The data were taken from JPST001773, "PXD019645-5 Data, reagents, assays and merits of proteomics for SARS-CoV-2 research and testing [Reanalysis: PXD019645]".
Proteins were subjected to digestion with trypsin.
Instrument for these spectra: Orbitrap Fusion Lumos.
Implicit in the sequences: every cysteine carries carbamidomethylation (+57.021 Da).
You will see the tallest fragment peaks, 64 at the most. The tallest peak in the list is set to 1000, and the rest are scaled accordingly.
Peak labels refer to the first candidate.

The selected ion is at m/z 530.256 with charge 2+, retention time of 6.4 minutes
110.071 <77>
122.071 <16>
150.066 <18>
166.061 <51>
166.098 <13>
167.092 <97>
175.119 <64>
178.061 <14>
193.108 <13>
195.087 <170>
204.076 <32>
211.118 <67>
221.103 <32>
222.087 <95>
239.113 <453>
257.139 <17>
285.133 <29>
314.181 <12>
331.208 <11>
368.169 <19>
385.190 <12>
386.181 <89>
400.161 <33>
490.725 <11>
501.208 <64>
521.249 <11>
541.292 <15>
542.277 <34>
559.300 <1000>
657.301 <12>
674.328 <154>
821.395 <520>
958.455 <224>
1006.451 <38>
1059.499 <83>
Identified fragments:
  559.300 y5
  821.395 y7
  239.113 b2
  958.455 y8
  674.328 y6
  386.181 b3
  1059.499 prec
  110.071 Imm-H
  211.118 a2
  501.208 b4
  175.119 y1
  542.277 y5-NH3
  400.161 HFD internal
  221.103 b2-H2O
  285.133 HF internal
  368.169 b3-H2O
  257.139 HF-CO internal
  314.181 y3-NH3
  385.190 PMGV internal
  657.301 y6-NH3
  521.249 prec-H2O²⁺
  331.208 y3
Peptide: THFDPMGVR (firm, 99%)
Calculated monoisotopic mass: 1058.4967 Da